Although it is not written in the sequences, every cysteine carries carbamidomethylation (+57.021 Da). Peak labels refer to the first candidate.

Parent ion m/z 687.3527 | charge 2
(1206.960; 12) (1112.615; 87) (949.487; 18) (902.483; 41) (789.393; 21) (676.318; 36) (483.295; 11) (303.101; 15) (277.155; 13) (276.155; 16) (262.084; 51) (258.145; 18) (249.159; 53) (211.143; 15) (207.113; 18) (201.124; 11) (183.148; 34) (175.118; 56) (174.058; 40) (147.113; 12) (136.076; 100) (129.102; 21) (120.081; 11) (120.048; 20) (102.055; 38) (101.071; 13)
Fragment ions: 147.113 [y1] | 276.155 [y2] | 676.318 [y6] | 789.393 [y7] | 902.483 [y8] | 1112.615 [y10] | 262.084 [b3] | 129.102 [y1-H2O] | 258.145 [y2-H2O] | 102.055 [imm(E)]
Assignment: GGM(+15.99)PLLLGDLDEK
Probability: 99%
Other candidates: none found
PTMs: oxidation on M3; Chemical formula: C59H100N14O21S; Share of listed intensity explained: 44%; Cleavages seen: 6 of 12; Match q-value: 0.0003

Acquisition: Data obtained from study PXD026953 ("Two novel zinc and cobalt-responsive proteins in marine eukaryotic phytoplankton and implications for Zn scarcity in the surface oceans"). The study asks how marine diatoms respond at the proteome level to scarce zinc and cobalt, and identifies two Zn/Co responsive proteins (ZCRP-A and ZCRP-B). In this dataset, Thalassiosira pseudonana cultures grown with added zinc (no cobalt) or with a range of added cobalt (no zinc) were analysed by label-free global proteomics. Log-phase biomass pooled from duplicate cultures; SDS/HEPES lysis, DTT/iodoacetamide, magnetic bead (SP3-like) cleanup, overnight trypsin digestion; reverse-phase LC-MS/MS on a Q Exactive, technical triplicate injections, spectral counting. Enzyme: trypsin. Acquisition instrument: Q Exactive.